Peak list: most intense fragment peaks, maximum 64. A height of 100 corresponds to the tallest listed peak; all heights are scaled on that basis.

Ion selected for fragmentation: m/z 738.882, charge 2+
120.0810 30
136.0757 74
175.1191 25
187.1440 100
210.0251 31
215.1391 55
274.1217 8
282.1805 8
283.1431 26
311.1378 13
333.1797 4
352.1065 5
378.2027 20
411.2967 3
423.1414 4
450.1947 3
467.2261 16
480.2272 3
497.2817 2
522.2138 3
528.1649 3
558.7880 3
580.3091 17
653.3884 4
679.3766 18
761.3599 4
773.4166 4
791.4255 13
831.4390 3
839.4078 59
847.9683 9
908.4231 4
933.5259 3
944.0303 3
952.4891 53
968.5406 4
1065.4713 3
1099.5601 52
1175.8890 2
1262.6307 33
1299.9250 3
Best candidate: TLYFLC[+57.0215]VIYER
Match confidence: 99%
Alternative assignments: n/a
Chemical formula: C70H105N15O18S; Matched intensity: 83%; Protein's organism: Caenorhabditis elegans; Precursor neutral mass: 1475.749 Da; Order not shown by the fragments: T1-L2, Y9-E10
Fragment annotation:
a2 187.1440
Imm-Y 136.0757
y6 839.4078
b2 215.1391
y7 952.4891
y8 1099.5601
y9 1262.6307
Imm-F 120.0810
internal YF-CO 283.1431
y1 175.1191
b3 378.2027
y5 679.3766
y4 580.3091
y3 467.2261
internal YF 311.1378
internal LC[+57.0215] 274.1217
y3-NH3 450.1947

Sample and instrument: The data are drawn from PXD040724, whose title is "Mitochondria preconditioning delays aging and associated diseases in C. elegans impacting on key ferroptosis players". The sample is from Caenorhabditis elegans. Sample details: material: whole worms; extract: tryptic digest of worm lysate. The protein sample was treated with trypsin for digestion. The instrument in this experiment was Q Exactive.